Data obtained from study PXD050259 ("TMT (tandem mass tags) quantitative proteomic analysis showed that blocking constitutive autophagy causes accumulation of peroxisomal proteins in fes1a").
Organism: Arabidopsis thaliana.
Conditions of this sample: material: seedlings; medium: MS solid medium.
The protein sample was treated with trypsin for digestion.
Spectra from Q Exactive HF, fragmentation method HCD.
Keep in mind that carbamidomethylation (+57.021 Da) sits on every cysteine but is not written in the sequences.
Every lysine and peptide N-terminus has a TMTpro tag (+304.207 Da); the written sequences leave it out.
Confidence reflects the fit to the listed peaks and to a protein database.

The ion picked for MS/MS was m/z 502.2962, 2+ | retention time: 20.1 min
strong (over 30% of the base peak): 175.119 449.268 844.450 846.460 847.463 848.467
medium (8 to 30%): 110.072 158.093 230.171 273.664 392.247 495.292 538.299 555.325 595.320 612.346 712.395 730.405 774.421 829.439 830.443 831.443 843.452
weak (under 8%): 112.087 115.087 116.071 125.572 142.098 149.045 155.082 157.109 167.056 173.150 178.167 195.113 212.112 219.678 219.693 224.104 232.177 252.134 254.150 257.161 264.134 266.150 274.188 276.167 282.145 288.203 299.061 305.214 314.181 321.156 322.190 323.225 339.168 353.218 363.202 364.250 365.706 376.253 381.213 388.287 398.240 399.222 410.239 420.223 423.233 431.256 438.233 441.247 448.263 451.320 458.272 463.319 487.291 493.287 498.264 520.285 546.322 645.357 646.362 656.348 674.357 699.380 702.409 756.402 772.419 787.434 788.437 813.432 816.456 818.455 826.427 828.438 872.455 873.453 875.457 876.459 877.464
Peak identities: 175.119 (y1), 274.188 (y2), 458.272 (y4), 555.325 (y5), 612.346 (y6), 392.247 (b1), 449.268 (b2), 546.322 (b3), 730.405 (b5), 157.109 (y1-H2O), 158.093 (y1-NH3), 257.161 (y2-NH3), 441.247 (y4-NH3), 538.299 (y5-NH3), 595.320 (y6-NH3), 431.256 (b2-H2O), 712.395 (b5-H2O), 364.250 (a1), 702.409 (a5), 493.287 (precursor-H2O²⁺), 252.134 (internal GPP), 264.134 (internal PPS-H2O), 282.145 (internal PPS), 339.168 (internal GPPS), 381.213 (internal PPSV), 112.087 (immonium R-NH3), 305.214 (whole tag)
Match: SGPPSVR (confidence 95%)
Modified residues: only the fixed ones
Chemical formula: C37[13C]7H75N11[15N]2O13
Monoisotopic mass: 1002.5783 Da
Intensity explained: 32%
Bond coverage: 5 of 6
Measured neutral mass: 1002.578 Da
Residues whose order the peaks leave open: P4-S5